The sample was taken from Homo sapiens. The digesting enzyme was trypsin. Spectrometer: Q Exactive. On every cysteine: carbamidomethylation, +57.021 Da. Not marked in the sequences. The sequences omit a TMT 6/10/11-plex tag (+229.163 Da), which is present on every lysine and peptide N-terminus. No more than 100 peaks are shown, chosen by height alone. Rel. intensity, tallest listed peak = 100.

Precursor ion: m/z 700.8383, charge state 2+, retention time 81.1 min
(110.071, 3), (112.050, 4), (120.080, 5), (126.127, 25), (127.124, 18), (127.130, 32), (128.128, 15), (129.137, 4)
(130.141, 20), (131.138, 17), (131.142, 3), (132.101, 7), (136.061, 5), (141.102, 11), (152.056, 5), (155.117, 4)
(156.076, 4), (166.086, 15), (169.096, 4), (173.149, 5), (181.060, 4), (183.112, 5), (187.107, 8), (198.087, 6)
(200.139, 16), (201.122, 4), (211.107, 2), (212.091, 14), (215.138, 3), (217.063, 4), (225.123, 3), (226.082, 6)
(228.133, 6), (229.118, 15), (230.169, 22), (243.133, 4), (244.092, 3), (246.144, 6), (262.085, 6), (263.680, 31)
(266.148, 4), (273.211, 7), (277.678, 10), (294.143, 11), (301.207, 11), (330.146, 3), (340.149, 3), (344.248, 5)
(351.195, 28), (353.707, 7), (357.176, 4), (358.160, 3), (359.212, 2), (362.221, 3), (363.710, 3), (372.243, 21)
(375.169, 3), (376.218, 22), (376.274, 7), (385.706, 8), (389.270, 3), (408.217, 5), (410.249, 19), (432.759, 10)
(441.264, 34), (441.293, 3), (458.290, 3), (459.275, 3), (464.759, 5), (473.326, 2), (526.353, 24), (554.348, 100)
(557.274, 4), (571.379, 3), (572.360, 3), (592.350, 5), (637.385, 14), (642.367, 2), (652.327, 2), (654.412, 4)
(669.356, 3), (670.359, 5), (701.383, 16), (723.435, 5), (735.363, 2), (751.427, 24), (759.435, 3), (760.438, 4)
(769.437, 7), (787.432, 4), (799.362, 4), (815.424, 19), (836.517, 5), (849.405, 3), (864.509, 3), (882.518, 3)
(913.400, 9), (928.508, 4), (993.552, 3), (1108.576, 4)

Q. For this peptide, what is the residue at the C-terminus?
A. Leucine or isoleucine (L/I)

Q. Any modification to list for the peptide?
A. Yes, the peptide carries phosphorylation on S3 and oxidation on M5.

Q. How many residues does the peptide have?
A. Length: 10 residues.

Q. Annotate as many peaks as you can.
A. 132.101 is y1 +I; 246.144 is y2 +N; 301.207 is b1 +A; 372.243 is b2 +A; 652.327 is b4 +S[Phospho]L; 799.362 is b5 +M[Oxidation]; 913.400 is b6 +N; 228.133 is y2-H2O; 229.118 is y2-NH3; 357.176 is y3-H2O; 358.160 is y3-NH3; 441.264 is b3-H3PO4; 554.348 is b4-H3PO4; 735.363 is b5-CH4SO; 815.424 is b6-H3PO4; 849.405 is b6-CH4SO; 928.508 is b7-H3PO4; 273.211 is a1; 344.248 is a2; 375.169 is internal-LM[Oxidation]N; 230.169 is tag ion; 126.127 is reporter; 127.124 is reporter; 127.130 is reporter; 128.128 is reporter; 129.137 is reporter; 130.141 is reporter; 131.138 is reporter; 131.142 is reporter

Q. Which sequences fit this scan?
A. AAS[Phospho]LM[Oxidation]NLENI
Conf.: 99%
Other contenders: none

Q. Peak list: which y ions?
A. y1 and y2.

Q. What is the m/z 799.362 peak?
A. m/z 799.362 is assigned as b5, that is, the first 5 residues (AASLM), charge 1+.

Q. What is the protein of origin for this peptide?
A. Sodium channel and clathrin linker 1 (SCLT1, Q96NL6), residues 679 to 688.

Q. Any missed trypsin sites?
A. Missed sites: 0.